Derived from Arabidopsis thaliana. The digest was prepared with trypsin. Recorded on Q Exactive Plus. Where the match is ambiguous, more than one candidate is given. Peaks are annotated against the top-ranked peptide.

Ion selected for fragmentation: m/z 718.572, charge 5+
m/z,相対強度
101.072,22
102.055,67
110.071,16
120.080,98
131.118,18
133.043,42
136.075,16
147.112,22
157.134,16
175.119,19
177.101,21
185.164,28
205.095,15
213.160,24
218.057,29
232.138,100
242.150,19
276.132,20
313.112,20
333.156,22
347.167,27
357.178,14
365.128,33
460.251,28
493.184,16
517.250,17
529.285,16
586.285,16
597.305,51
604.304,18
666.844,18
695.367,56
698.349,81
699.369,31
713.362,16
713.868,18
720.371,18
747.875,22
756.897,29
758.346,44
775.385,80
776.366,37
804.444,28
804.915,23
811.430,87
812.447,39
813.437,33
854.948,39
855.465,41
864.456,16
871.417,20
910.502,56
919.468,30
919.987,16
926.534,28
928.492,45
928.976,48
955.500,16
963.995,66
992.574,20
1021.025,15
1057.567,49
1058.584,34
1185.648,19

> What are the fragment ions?
- y1, 175.119
- y2, 232.138
- y3, 347.167
- y4, 460.251
- y5, 597.305
- y6, 698.349
- y7, 811.430
- y8, 910.502
- y9, 1057.567
- y9++, 529.285
- y10, 1185.648
- y11++, 666.844
- y12++, 695.367
- y13++, 775.385
- y13+++, 517.250
- b5, 586.285
- b6, 699.369
- b12++, 713.362
- b13++, 756.897
- b14++, 813.437
- b16++, 928.492
- b17++, 963.995
- b13-H2O++, 747.875
- b14-H2O++, 804.444
- b14-NH3++, 804.915
- b15-H2O++, 854.948
- b16-H2O++, 919.468
- b17-NH3++, 955.500
- internal GF-CO, 177.101
- internal VL-CO, 185.164
- internal GF, 205.095
- internal VL, 213.160
- internal C[Carbamidomethyl]G, 218.057
- internal FQ, 276.132
- internal C[Carbamidomethyl]GFQ, 493.184
- imm(Q), 101.072
- imm(E), 102.055
- imm(H), 110.071
- imm(F), 120.080
- imm(C(cam)), 133.043
- b12++ M+1, 713.868

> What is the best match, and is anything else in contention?
- RKGEDLFVEHTLSLTEALC[Carbamidomethyl]GFQFVLTHLDGR, 99%

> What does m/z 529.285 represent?
What appears at m/z 529.285 is y9++, namely the last 9 residues (FVLTHLDGR), charge 2+.